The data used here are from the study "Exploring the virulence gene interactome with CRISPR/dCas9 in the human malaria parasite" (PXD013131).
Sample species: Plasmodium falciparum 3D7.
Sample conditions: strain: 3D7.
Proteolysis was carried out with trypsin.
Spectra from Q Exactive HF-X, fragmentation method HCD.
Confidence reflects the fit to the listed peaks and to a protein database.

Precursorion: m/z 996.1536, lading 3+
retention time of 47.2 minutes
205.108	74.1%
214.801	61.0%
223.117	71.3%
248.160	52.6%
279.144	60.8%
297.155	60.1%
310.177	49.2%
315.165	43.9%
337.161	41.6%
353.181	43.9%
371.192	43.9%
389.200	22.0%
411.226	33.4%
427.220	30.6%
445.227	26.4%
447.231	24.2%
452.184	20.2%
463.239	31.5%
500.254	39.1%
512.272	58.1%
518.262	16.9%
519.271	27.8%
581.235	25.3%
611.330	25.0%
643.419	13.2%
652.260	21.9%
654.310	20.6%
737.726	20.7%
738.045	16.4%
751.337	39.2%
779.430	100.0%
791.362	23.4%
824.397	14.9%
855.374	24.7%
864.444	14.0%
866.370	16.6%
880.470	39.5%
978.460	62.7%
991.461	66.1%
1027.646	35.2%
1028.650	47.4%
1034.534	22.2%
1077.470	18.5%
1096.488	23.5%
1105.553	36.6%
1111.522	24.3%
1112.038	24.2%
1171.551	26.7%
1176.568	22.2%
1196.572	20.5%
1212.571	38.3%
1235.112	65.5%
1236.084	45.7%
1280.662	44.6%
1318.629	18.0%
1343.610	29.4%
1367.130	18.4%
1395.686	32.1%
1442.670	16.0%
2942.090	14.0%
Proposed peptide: VIM(ox)SAPPKDDTPIYVMGINHHQYDTK
Confidence: 0.90
Modified residues: oxidation on M3
Chemical formula: C132H204N34O41S2
Theoretical neutral mass: 2985.4365 Da
Precursor mass error: +0.8 ppm
Share of listed intensity explained: 17%
Cleavages seen: 9 of 25
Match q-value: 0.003
Organism: Plasmodium falciparum
Order not fixed by the main ion series: V1-S4, P6-T11, P12-Y14, G17-H20, Q22-D24, T25-K26
Peak annotations:
  1235.11 y21 2+
  248.16 y2
  500.25 b5-H2O
  1212.57 y10
  1343.61 y11
  1171.55 b11
  447.23 b4
  791.36 y6
  654.31 y5
  518.26 b5
  1442.67 y12